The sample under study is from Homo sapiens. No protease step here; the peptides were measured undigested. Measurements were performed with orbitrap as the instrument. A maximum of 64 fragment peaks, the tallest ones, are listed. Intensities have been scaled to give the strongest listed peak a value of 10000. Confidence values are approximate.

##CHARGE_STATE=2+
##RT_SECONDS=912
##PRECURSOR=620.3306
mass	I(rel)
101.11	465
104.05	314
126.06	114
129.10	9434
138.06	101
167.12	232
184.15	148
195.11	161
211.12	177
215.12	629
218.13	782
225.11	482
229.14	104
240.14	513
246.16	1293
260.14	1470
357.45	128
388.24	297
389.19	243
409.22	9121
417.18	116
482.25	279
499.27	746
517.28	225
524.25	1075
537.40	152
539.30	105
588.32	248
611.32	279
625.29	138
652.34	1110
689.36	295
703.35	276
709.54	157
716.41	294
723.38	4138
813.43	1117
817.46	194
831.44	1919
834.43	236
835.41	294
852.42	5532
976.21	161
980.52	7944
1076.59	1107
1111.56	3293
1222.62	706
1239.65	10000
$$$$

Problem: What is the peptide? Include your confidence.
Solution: KMKEAKDARY (very strong)

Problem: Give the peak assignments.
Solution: 1239.65: prec; 409.22: y3; 980.52: y8; 852.42: y7; 723.38: y6; 1111.56: y9; 831.44: b7; 260.14: b2; 813.43: b7-18; 652.34: y5; 524.25: y4; 499.27: b4-18; 101.11: a1; 104.05: immonium M; 388.24: b3; 716.41: b6; 482.25: y8-17(2+); 588.32: b5; 389.19: internal MKE; 517.28: b4

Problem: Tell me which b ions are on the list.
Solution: b2, b3, b4, b5, b6 and b7.

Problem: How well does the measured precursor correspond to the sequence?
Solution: +2.0 ppm, based on a calculated m/z of 620.3293.